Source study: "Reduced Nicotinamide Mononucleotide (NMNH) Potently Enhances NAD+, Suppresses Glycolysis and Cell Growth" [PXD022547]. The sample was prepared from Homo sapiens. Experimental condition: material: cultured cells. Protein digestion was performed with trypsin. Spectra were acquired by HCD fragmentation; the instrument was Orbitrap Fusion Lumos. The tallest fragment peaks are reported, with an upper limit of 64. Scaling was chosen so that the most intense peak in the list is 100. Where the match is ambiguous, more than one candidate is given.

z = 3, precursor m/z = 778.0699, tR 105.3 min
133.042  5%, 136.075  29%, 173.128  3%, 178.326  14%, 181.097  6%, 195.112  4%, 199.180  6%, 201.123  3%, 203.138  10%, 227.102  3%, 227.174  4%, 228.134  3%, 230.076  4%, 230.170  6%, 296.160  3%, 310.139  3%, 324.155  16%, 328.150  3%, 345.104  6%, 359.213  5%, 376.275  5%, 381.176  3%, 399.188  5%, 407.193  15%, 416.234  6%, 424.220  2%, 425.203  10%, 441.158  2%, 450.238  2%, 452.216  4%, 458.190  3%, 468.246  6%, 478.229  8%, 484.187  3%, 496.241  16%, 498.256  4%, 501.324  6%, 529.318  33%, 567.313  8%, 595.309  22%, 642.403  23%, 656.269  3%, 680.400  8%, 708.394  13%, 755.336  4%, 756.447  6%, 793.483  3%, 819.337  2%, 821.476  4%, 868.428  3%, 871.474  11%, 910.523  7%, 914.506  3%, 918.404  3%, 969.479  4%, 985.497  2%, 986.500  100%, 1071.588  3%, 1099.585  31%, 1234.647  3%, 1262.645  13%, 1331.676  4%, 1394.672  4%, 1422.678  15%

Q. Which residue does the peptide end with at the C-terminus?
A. Alanine (A)

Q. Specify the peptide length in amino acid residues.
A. Residues: 19.

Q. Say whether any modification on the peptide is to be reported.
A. Yes, this peptide carries a TMT 6/10/11-plex tag on the N-terminus and carbamidomethylation on C10.

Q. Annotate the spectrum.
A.
203.138  y2
910.523  y9
359.213  b1
416.234  b2
529.318  b3
642.403  b4
756.447  b5
871.474  b6
986.500  b7
1099.585  b8
1262.645  b9
1422.678  b10
969.479  b7-NH3
501.324  a3
1071.588  a8
1234.647  a9
195.112  internal-PP
199.180  internal-IL-CO
227.102  internal-PE
227.174  internal-IL
228.134  internal-LN
230.076  internal-ND
310.139  internal-PET-H2O
324.155  internal-PPE
328.150  internal-PET
345.104  internal-NDD
399.188  internal-PETA
425.203  internal-PPET
458.190  internal-LNDD
484.187  internal-C[+57.0215]PPE
496.241  internal-PPETA
498.256  internal-PETAV
595.309  internal-PPETAV
133.042  Imm-C(cam)
136.075  Imm-Y
230.170  cleaved tag

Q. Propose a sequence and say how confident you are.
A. [+229.1629]-EGILNDDIYC[+57.0215]PPETAVLLA
Certainty: confident

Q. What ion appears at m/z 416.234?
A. Peak m/z 416.234 -> b2: the first 2 residues (EG), charge 1+.